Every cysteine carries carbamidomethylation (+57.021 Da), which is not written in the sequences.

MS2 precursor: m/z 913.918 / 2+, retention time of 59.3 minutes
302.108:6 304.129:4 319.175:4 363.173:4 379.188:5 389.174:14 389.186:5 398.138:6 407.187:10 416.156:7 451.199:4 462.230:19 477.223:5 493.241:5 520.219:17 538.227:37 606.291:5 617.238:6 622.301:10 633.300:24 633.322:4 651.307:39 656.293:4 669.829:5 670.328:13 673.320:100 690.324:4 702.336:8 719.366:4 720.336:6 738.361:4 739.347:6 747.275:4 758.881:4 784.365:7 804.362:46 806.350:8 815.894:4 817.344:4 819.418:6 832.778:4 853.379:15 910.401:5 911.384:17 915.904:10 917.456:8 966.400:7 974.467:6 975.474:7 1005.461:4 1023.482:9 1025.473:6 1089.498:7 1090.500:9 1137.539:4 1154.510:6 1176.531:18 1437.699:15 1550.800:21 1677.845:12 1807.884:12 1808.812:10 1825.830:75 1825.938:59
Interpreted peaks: [(389.186, "b4-H2O"), (407.187, "b4"), (451.199, "ATFM internal"), (520.219, "b5-H2O"), (538.227, "b5"), (633.300, "b6-H2O"), (651.307, "b6"), (656.293, "y6-NH3"), (673.320, "y6"), (720.336, "b7-H2O"), (738.361, "b7"), (784.365, "y14²⁺"), (804.362, "y7"), (853.379, "b8"), (910.401, "b9"), (917.456, "y8"), (974.467, "y9"), (975.474, "y9 iso1"), (1005.461, "b10-H2O"), (1023.482, "b10"), (1089.498, "y10"), (1090.500, "y10 iso1"), (1154.510, "b11"), (1176.531, "y11")]
Interpretation: SATFMISDGIMPTNEGR
Match probability: 99%
Runners-up: none
Modified residues: none
Share of listed intensity explained: 48%
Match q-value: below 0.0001
Precursor neutral mass: 1825.821 Da
Residues whose order the peaks leave open: S1-T3, P12-R17

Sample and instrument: Protein digestion was performed with trypsin.